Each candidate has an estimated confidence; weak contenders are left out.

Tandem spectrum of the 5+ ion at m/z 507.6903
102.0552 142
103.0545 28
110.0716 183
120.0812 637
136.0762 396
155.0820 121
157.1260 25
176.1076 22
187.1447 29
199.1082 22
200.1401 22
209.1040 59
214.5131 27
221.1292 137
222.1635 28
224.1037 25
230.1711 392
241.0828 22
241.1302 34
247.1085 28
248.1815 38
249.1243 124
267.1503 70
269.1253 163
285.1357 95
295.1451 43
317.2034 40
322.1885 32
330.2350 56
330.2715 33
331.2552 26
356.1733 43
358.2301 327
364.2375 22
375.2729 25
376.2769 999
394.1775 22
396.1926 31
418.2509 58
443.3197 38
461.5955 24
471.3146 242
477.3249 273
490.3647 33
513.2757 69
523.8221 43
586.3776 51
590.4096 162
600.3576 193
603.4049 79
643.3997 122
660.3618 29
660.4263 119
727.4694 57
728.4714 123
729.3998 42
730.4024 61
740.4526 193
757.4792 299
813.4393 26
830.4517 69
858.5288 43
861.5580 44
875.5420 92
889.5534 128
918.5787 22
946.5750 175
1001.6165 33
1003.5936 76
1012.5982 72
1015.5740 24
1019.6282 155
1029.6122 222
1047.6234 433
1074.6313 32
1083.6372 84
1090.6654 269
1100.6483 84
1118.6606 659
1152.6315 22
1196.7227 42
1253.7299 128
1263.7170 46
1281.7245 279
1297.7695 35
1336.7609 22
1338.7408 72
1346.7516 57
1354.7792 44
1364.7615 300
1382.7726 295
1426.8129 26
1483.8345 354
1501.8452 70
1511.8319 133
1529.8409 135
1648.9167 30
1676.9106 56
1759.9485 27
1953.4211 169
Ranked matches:
- (tmt)-STNK(tmt)GTAYTFFTPGNLK(tmt), probability 99%
Modified residues: a TMT 6/10/11-plex tag on the N-terminus, a TMT 6/10/11-plex tag on K4 and a TMT 6/10/11-plex tag on K17 | Formula: C108[13C]12H187N24[15N]3O32 | Theoretical neutral mass: 2533.4149 Da | Precursor mass error: +0.1 ppm | Share of listed intensity explained: 66% | Bond coverage: 14 of 16 | Protein's organism: Homo sapiens | Residues the ladder does not order: N3-K4, N15-L16
Ions assigned:
imm. F	120.0812
imm. Y	136.0762
int. PG	155.0820
int. TP	199.1082
int. TF-CO	221.1292
cleaved tag	230.1711
int. TF	249.1243
int. FF-CO	267.1503
int. PGN	269.1253
int. FF	295.1451
b1	317.2034
y1	376.2769
int. TFF	396.1926
b2	418.2509
y3-NH3	586.3776
y3	603.4049
y4-NH3	643.3997
y4	660.4263
y5-NH3	740.4526
y5	757.4792
b11-NH3++	830.4517
y6	858.5288
a4	861.5580
b4	889.5534
a5	918.5787
b5	946.5750
a6	1019.6282
b6-H2O	1029.6122
b6	1047.6234
a7	1090.6654
b7-H2O	1100.6483
b7	1118.6606
a8	1253.7299
b8-H2O	1263.7170
b8	1281.7245
a9	1354.7792
b9-H2O	1364.7615
b9	1382.7726
a10	1501.8452
b10-H2O	1511.8319
b10	1529.8409
a11	1648.9167
b11	1676.9106
b12-H2O	1759.9485

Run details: organism=Homo sapiens. The digest was prepared with trypsin. Spectrometer: Q Exactive HF-X. These are deconvoluted peaks, so an ion of higher charge, the precursor included, can appear at its 1+ m/z.